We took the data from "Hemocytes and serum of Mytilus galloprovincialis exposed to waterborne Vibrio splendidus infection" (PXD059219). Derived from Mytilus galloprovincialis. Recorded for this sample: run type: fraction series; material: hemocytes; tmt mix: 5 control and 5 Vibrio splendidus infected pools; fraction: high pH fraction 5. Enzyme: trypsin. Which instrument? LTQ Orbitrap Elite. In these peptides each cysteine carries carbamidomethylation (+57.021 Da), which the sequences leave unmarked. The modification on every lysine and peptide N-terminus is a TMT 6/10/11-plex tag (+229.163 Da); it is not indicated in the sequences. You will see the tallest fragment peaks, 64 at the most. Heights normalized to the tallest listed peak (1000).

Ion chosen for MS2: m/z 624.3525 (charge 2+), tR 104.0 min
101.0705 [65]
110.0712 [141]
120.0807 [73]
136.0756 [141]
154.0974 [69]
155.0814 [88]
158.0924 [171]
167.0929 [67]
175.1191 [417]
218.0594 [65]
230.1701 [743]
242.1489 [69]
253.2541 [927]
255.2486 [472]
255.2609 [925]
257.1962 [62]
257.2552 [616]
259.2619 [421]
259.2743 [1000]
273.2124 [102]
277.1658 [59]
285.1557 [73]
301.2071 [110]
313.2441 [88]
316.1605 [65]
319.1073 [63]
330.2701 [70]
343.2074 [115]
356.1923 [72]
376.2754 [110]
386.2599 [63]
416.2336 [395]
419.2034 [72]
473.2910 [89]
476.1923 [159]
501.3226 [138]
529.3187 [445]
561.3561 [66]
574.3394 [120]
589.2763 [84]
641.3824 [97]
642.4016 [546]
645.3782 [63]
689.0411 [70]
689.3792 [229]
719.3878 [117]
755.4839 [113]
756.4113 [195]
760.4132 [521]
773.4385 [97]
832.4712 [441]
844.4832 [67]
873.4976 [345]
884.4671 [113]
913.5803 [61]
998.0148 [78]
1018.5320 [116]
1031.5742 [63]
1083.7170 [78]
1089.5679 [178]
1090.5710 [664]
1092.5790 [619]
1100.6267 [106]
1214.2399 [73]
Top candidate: AN[+0.9840]LIICGTR
Probability correct: 99%
Other contenders: none in contention
PTMs: deamidation on N2; Formula: C50[13C]4H95N14[15N]O16S; Calculated mass: 1246.6906 Da; Mass error: -0.2 ppm; Intensity explained: 29%; Protein: UspA domain-containing protein (MGAL_10B067044, A0A8B6GA85); Location: 122-130; Measured neutral mass: 1246.690 Da; Stretches of unproven order: C6-T8
Fragment assignments: y1 +R 175.12 | y6 719.39 | y7 +L 832.47 | b1 +A 301.21 | b2 +N[+0.9840] 416.23 | b3 +L 529.32 | b4 +I 642.40 | b5 +I 755.48 | y1-NH3 158.09 | y3-NH3 316.16 | y4-NH3 476.19 | y5-NH3 589.28 | a1 273.21 | a3 501.32 | int CGT 319.11 | whole tag 230.17